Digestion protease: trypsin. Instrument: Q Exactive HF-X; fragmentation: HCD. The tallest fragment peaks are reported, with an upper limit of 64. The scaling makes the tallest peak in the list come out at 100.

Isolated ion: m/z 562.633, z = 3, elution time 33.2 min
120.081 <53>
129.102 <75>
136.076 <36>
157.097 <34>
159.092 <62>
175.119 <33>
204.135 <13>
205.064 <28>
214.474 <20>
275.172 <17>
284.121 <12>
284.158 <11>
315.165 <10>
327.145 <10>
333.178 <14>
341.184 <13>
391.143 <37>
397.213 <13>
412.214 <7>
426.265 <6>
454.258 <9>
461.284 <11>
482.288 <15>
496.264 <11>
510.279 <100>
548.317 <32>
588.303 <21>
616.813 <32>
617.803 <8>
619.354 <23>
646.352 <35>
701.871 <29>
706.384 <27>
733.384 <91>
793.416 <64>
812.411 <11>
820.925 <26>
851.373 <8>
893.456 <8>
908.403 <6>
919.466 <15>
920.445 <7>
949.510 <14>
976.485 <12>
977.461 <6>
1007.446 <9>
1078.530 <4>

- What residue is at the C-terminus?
  Lysine (K)

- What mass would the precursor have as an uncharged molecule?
  Subtract 1.00728 from the m/z and multiply the result by 3: 1684.877 Da.

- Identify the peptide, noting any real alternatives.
  SPVGLGPEGVSSASSARK (near certain)

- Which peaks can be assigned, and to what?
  {"y1-H2O": 129.102, "a2": 157.097, "b3": 284.158, "b4": 341.184, "y8²⁺": 397.213, "b5": 454.258, "y4": 461.284, "y5": 548.317, "y12²⁺": 588.303, "y13²⁺": 616.813, "y6": 619.354, "y15²⁺": 701.871, "y7": 706.384, "y8": 793.416, "b10": 893.456, "y10": 949.510, "y11": 1078.530}

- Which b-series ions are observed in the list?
  b3, b4, b5 and b10.

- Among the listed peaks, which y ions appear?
  y4, y5, y6, y7, y8, y10, y11, y12, y13 and y15.

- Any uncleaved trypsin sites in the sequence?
  missed=1; after R17.